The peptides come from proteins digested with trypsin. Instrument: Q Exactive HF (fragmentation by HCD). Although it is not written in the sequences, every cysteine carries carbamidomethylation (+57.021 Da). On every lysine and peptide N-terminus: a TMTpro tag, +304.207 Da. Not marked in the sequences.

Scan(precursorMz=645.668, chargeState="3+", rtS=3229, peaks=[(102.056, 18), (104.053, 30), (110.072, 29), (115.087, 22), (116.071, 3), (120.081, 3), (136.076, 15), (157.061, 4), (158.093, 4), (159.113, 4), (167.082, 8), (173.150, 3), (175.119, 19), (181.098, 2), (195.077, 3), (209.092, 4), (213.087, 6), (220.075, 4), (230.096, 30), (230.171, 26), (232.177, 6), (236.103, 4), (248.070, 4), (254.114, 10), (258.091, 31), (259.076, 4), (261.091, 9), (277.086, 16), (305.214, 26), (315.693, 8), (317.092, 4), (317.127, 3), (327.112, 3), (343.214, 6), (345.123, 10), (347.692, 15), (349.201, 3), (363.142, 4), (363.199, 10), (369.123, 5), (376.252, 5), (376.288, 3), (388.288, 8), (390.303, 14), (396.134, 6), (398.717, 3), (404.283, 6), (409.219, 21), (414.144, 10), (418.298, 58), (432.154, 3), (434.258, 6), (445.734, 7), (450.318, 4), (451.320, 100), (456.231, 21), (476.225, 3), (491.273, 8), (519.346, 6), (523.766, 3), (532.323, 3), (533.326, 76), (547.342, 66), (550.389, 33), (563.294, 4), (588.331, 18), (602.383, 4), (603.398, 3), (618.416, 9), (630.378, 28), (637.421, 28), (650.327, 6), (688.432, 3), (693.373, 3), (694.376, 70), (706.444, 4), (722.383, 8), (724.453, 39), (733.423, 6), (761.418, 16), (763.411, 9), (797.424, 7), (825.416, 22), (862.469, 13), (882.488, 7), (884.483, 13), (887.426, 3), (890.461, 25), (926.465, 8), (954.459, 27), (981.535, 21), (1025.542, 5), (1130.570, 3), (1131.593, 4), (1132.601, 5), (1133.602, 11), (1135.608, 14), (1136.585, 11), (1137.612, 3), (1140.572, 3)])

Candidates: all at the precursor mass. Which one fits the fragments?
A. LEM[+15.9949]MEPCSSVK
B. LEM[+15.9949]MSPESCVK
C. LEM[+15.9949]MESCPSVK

Option A. Matching the b and y ions to the spectrum gives 12 for A, 6 for B and 10 for C.

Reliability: confident
Peak annotations: 451.320 is y1, 694.376 is b3, 547.342 is b2, 418.298 is b1, 724.453 is y4, 550.389 is y2, 104.053 is imm(M), 630.378 is b3-CH4SO, 637.421 is y3, 954.459 is b5, 305.214 is whole tag, 890.461 is b5-CH4SO, 825.416 is b4, 981.535 is y6, 102.056 is imm(E), 761.418 is b4-CH4SO, 390.303 is a1, 884.483 is y5, 345.123 is int. PCS, 491.273 is y6++, 926.465 is a5, 797.424 is a4, 519.346 is a2, 706.444 is y4-H2O, 432.154 is int. PCSS, 327.112 is int. PCS-H2O